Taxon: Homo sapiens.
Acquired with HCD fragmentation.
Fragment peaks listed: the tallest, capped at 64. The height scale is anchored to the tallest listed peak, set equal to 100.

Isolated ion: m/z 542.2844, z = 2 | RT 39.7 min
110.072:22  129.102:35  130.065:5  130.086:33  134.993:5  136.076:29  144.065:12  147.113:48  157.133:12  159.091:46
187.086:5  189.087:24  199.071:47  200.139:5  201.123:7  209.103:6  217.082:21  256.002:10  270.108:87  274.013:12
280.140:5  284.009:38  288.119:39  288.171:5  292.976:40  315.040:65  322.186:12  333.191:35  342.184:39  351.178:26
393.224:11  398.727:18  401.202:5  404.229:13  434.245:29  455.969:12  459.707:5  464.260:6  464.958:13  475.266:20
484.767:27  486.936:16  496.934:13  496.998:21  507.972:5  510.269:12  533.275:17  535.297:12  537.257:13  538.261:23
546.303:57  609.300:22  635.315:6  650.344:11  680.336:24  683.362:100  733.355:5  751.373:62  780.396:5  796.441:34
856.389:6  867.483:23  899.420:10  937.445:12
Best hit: DTALHAAAWK
Chance of being right: 99%
Runners-up: n/a
Modifications: none
Elemental formula: C49H74N14O14
Theoretical neutral mass: 1082.5509 Da
Precursor error: +3.1 ppm
Matched intensity: 72%
Cleavages seen: 9 of 9
Protein: Osteoclast-stimulating factor 1 (OSTF1, Q92882)
Position in protein: 141-150
Ion assignments: 683.362 [y6] | 270.108 [b3-H2O] | 751.373 [b8] | 546.303 [y5] | 147.113 [y1] | 199.071 [b2-H2O] | 159.091 [imm. W] | 342.184 [y6²⁺] | 288.119 [b3] | 333.191 [y2] | 129.102 [y1-H2O] | 796.441 [y7] | 130.086 [y1-NH3] | 434.245 [y8²⁺] | 484.767 [y9²⁺] | 351.178 [internal HAAA] | 189.087 [a2] | 680.336 [b7] | 867.483 [y8] | 538.261 [b5] | 110.072 [imm. H] | 609.300 [b6] | 217.082 [b2] | 475.266 [y4] | 398.727 [y7²⁺] | 533.275 [parent-H2O²⁺] | 404.229 [y3] | 937.445 [b9] | 510.269 [a5] | 322.186 [internal ALH] | 393.224 [internal ALHA] | 209.103 [internal HA] | 733.355 [b8-H2O] | 280.140 [internal HAA] | 401.202 [b4]